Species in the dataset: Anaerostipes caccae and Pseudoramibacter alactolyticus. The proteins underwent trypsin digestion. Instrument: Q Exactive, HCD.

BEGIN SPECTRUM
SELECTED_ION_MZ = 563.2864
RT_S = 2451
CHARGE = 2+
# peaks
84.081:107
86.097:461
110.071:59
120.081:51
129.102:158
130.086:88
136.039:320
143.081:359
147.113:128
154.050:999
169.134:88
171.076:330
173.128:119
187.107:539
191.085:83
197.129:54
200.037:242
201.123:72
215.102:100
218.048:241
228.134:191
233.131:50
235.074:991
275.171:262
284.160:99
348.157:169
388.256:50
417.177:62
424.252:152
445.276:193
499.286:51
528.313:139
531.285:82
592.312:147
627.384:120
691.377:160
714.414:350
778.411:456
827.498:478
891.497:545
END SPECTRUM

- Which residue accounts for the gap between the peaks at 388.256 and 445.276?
  Gap: 57.020 | Match: glycine (G) | Residue mass: 57.021

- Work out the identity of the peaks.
  147.11: y1+ +K, 275.17: y3+ +GA, 388.26: y4+ +L, 445.28: y5+ +G, 592.31: y6+ +M[+15.9949], 691.38: y7+ +V, 778.41: y8+ +S, 891.50: y9+ +L, 235.07: b2+ +SM[+15.9949], 348.16: b3+ +L, 129.10: y1-H2O+, 130.09: y1-NH3+, 201.12: y2-NH3+, 528.31: y6-CH4SO+, 627.38: y7-CH4SO+, 714.41: y8-CH4SO+, 827.50: y9-CH4SO+, 171.08: b2-CH4SO+, 284.16: b3-CH4SO+, 417.18: b4-H2O+, 531.29: prec-CH4SO++, 187.11: internal SV, 228.13: internal GLG, 84.08: immonium K-NH3, 86.10: immonium L/I

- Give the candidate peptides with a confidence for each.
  {"SM[+15.9949]LSVM[+15.9949]GLGAK": "very high, 99%"}

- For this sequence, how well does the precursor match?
  The calculated m/z is 563.2858, so the error is +1.1 ppm.

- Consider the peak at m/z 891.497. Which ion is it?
  The peak at m/z 891.497 is y9+: the last 9 residues (LSVMGLGAK), charge 1+.

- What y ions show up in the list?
  y1, y3, y4, y5, y6, y7, y8 and y9.